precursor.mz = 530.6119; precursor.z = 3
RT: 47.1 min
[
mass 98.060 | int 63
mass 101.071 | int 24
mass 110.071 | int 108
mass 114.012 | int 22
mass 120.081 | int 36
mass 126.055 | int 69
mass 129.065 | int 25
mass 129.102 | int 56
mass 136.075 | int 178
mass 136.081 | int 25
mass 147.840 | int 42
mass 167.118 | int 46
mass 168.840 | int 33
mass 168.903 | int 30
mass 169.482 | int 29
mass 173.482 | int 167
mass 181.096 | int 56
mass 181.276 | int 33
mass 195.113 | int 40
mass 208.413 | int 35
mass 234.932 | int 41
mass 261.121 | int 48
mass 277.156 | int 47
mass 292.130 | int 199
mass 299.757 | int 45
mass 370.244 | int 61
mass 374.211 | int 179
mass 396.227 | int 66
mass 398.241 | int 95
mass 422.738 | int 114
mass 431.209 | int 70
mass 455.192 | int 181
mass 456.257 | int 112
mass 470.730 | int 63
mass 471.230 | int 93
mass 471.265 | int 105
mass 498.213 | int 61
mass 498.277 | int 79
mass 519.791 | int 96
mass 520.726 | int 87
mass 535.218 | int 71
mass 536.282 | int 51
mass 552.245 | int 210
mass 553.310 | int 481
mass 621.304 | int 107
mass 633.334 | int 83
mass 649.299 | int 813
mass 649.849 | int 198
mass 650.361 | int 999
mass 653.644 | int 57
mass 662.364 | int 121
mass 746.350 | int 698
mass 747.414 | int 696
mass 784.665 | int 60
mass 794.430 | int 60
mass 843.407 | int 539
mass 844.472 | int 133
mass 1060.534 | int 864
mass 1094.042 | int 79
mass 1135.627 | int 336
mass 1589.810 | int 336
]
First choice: YQYPPPPPPPPPSR (prob. 0.99)
Elemental formula: C77H108N18O19; Share of listed intensity explained: 71%; Bonds covered: 9 of 13; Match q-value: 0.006; Species: Homo sapiens; Observed mass: 1588.814 Da; Residues the ladder does not order: Y1-Q2, P11-R14
What each peak is:
imm. Q: 101.071
imm. Y: 136.075
internal PP-28: 167.118
internal PP: 195.113
y5^2: 277.156
b2: 292.130
y7^2: 374.211
y8^2: 422.738
b3: 455.192
y4: 456.257
y9^2: 471.265
y10^2: 519.791
b4-17: 535.218
y5-17: 536.282
b4: 552.245
y5: 553.310
a5: 621.304
y6-17: 633.334
b5: 649.299
y12^2: 649.849
y6: 650.361
b6: 746.350
y7: 747.414
b7: 843.407
y8: 844.472
y11: 1135.627
prec: 1589.810

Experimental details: The sample was prepared from Homo sapiens. Digestion enzyme: none used. Mass spectrometer used: Orbitrap Fusion.